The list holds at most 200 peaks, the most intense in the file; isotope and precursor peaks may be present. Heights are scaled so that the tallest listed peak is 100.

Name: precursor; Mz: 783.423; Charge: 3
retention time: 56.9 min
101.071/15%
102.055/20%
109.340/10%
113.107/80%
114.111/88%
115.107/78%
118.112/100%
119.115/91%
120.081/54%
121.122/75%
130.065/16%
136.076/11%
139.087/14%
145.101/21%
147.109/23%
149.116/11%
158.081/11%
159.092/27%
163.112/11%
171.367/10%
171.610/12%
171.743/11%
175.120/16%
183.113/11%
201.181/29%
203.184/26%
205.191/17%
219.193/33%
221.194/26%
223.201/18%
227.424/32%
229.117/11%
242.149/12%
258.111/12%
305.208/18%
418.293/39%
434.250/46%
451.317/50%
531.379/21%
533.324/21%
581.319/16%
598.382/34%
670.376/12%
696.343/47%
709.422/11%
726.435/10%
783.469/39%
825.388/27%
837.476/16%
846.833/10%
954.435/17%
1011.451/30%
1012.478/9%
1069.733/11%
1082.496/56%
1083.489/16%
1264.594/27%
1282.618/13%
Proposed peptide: [+304.2054]-EFN[+0.9840]EEGALSVLQQFK[+304.2054]
Posterior probability: 99%
Theoretical neutral mass: 2347.2521 Da
Fragment annotation:
immonium Q	101.071
immonium E	102.055
reporter ion	113.107
reporter ion	114.111
reporter ion	115.107
reporter ion	118.112
reporter ion	119.115
reporter ion	121.122
internal GAL	242.149
b1	434.250
y1	451.317
b2	581.319
y2	598.382
b3	696.343
y3-NH3	709.422
y3	726.435
b4	825.388
y4-NH3	837.476
b5	954.435
b6	1011.451
b7	1082.496
b9-H2O	1264.594
b9	1282.618

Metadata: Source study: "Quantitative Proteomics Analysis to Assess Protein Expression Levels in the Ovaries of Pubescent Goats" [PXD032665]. Origin (species): Capra hircus. Conditions of this sample: strain: Anhui white goat; material: ovary; itraq mix: prepubertal and pubertal ovaries. Digestion protease: trypsin. The spectra were recorded on Q Exactive HF.